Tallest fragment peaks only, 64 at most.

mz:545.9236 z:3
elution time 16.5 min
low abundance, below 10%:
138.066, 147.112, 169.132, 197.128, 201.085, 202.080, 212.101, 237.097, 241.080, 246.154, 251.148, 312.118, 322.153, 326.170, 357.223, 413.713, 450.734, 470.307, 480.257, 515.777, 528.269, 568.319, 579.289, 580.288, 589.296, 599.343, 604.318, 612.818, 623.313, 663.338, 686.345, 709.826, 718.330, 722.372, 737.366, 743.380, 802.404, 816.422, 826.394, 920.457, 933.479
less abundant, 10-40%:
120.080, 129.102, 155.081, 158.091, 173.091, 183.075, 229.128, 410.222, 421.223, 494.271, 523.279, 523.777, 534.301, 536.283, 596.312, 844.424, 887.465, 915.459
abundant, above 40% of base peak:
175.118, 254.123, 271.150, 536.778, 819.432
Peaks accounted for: 175.12 [y1 +R] | 322.15 [y2 +M[+15.9949]] | 421.22 [y3 +V] | 534.30 [y4 +L] | 663.34 [y5 +E] | 920.46 [y7 +QE] | 589.30 [y9^2+ +EK] | 718.33 [y11^2+ +EE] | 201.09 [b2 +EA] | 158.09 [y1-NH3] | 357.22 [y3-CH4SO] | 470.31 [y4-CH4SO] | 515.78 [y8-H2O^2+] | 580.29 [y9-H2O^2+] | 709.83 [y11-NH3^2+] | 183.08 [b2-H2O] | 312.12 [b3-H2O] | 173.09 [a2]
Candidate: EAEEEKQEELVM[+15.9949]R
Match confidence: 0.99
Elemental formula: C66H110N18O28S
Theoretical neutral mass: 1634.7458 Da
Explained intensity: 22%
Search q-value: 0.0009
Source protein: Protein BCCIP homolog (ZK1127.4, Q23402)
Position in protein: 14-26
Species: Caenorhabditis elegans
Order not shown by the fragments: E1-A2, E5-K6, Q7-E8

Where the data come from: Species: Caenorhabditis elegans. Recorded for this sample: material: embryos; treatment: heat stress (26 °C); extract: GFP-Trap immunoprecipitation. The sample was digested using trypsin. Setup: Orbitrap Exploris 480, HCD.